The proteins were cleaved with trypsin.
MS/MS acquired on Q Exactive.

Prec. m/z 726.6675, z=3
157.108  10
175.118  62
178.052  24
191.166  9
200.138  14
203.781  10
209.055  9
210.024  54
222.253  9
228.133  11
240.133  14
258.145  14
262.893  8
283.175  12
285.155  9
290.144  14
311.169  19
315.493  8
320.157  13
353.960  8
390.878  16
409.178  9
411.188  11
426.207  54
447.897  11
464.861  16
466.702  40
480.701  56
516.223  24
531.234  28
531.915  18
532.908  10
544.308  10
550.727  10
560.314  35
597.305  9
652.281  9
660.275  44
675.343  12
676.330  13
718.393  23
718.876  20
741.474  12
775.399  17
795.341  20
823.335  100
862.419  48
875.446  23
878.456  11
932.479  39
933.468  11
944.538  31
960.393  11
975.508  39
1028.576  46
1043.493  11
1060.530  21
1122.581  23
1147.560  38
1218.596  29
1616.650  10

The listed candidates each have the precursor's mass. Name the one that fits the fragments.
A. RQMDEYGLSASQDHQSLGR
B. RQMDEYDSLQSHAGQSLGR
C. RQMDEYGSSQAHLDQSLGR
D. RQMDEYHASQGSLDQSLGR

Candidate D.

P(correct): 0.99
Fragment ions:
157.108,y1-H2O
175.118,y1
240.133,internal GSL-H2O
258.145,internal GSL
480.701,b7 2+
516.223,b8 2+
531.234,b4
550.727,b9-H2O 2+
560.314,y5
652.281,b11 2+
660.275,b5
675.343,y6
795.341,a6
823.335,b6
875.446,y8
932.479,y9
960.393,b7
1043.493,y10-NH3
1060.530,y10
1147.560,y11
1218.596,y12